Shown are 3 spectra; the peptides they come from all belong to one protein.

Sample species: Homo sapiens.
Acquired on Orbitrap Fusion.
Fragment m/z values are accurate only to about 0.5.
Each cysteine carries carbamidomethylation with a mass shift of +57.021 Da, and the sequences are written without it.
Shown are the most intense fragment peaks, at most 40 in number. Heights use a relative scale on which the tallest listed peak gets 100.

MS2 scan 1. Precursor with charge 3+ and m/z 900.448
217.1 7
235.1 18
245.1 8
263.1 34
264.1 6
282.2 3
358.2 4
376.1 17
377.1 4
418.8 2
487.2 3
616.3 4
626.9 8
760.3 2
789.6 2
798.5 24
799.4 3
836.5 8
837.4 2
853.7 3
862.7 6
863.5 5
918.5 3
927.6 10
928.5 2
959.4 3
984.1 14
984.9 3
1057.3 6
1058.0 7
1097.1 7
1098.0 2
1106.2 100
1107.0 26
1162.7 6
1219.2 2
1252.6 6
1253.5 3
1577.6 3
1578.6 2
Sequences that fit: {"DFLLPFLEEPMDTEADLQFR(+10)PR(+10)": "firm, 99%"}
Explained peaks:
- 235.1: a2+
- 245.1: b2-H2O+
- 263.1: b2+
- 282.2: y2+
- 358.2: b3-H2O+
- 376.1: b3+
- 377.1: b3+ isotope
- 418.8: y6++
- 626.9: y10++
- 789.6: y13-H2O++
- 798.5: y13++
- 836.5: y6+
- 837.4: y6+ isotope
- 918.5: y15-H2O++
- 927.6: y15++
- 984.1: y16++
- 1057.3: y17++
- 1097.1: y18-H2O++
- 1106.2: y18++
- 1162.7: y19++
- 1219.2: y20++
- 1252.6: y10+
- 1253.5: y10+ isotope

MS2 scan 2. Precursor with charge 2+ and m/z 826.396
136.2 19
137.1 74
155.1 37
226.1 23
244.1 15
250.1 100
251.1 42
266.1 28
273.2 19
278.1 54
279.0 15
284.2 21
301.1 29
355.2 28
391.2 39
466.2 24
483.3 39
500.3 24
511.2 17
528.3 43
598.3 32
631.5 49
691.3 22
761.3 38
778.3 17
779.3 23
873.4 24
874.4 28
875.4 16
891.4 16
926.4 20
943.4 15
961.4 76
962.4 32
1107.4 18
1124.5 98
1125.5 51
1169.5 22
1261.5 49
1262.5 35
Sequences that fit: {"NYLHYSLYDQAEK(+8)": "firm, 99%"}
Explained peaks:
- 136.2: immonium Y
- 137.1: y1-H2O+
- 155.1: y1+
- 250.1: a2+
- 266.1: y2-H2O+
- 278.1: b2+
- 284.2: y2+
- 355.2: y3+
- 391.2: b3+
- 466.2: y4-NH3+
- 483.3: y4+
- 500.3: a4+
- 511.2: b4-NH3+
- 528.3: b4+
- 598.3: y5+
- 631.5: y10++
- 691.3: b5+
- 761.3: y6+
- 778.3: b6+
- 873.4: b7-H2O+
- 874.4: y7+
- 875.4: y7+ isotope
- 891.4: b7+
- 943.4: y8-H2O+
- 961.4: y8+
- 962.4: y8+ isotope
- 1107.4: y9-NH3+
- 1124.5: y9+
- 1125.5: y9+ isotope
- 1169.5: b9+
- 1261.5: y10+
- 1262.5: y10+ isotope

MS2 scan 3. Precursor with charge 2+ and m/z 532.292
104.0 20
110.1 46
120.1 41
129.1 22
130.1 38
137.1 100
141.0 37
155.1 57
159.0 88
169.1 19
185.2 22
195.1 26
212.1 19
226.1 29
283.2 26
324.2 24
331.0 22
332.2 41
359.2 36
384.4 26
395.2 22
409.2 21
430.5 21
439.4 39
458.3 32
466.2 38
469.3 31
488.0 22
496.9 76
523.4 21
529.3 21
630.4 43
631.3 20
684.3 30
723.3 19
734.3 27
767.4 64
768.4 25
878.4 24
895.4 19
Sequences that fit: {"APQHTAVGFK(+8)": "firm, 99%"}
Explained peaks:
- 110.1: immonium H
- 120.1: immonium F
- 137.1: y1-H2O+
- 141.0: a2+
- 155.1: y1+
- 169.1: b2+
- 359.2: y3+
- 384.4: y7++
- 458.3: y4+
- 488.0: y9-H2O++
- 496.9: y9++
- 523.4: precursor-H2O++
- 529.3: y5+
- 630.4: y6+
- 631.3: y6+ isotope
- 767.4: y7+
- 768.4: y7+ isotope
- 878.4: y8-NH3+
- 895.4: y8+

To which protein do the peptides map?
26S proteasome non-ATPase regulatory subunit 3 (PSMD3, O43242).

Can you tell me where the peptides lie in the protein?
DFLLPFLEEPMDTEADLQFRPR (129-150), NYLHYSLYDQAEK (257-269), APQHTAVGFK (316-325).

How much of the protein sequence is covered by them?
45 of 534 residues (8%).